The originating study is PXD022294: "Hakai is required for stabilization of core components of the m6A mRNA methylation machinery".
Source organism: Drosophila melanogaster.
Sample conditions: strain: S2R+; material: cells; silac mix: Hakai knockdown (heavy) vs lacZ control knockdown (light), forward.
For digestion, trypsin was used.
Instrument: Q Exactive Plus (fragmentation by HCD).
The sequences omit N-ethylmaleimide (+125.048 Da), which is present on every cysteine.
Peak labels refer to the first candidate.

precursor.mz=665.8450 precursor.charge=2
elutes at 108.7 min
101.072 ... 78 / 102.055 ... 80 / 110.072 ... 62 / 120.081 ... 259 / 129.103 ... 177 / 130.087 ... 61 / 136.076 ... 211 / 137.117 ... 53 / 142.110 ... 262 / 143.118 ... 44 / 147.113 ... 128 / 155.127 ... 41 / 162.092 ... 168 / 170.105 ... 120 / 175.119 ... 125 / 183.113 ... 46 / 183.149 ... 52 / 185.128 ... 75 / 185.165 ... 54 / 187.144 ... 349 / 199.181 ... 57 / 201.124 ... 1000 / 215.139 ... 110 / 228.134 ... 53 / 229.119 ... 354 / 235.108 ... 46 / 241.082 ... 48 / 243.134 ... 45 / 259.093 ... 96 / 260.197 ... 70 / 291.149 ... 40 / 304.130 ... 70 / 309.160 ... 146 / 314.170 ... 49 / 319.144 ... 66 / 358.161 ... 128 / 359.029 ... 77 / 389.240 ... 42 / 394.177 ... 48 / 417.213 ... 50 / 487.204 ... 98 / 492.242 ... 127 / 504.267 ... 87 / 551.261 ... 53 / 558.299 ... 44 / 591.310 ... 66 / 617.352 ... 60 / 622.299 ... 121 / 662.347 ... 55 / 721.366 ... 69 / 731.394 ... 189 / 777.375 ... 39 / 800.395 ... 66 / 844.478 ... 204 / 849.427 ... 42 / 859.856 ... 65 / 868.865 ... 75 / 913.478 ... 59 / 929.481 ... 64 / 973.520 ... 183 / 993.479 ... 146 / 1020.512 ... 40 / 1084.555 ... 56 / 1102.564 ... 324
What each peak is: {"102.055": "imm(E)", "129.103": "y(1)-H2O", "130.087": "y(1)-NH3", "147.113": "y(1)", "201.124": "a(2)", "215.139": "IE-CO internal", "228.134": "LN internal", "229.119": "b(2)", "241.082": "EE-H2O internal", "243.134": "IE internal", "259.093": "EE internal", "260.197": "y(2)", "358.161": "b(3)", "389.240": "y(3)", "487.204": "b(4)", "504.267": "y(4)", "617.352": "y(5)", "731.394": "y(6)", "844.478": "y(7)", "973.520": "y(8)", "1084.555": "y(9)-H2O", "1102.564": "y(9)"}
Possible identities:
#1 DIEELNLDEIK | 99%
Mods: none | Chemical formula: C57H95N13O23 | Calculated mass: 1329.6664 Da | Mass error: +6.8 ppm | Share of listed intensity explained: 49% | Cleavages seen: 9 of 10 | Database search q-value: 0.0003 | Measured neutral mass: 1329.675 Da | Residues whose order the peaks leave open: D1-I2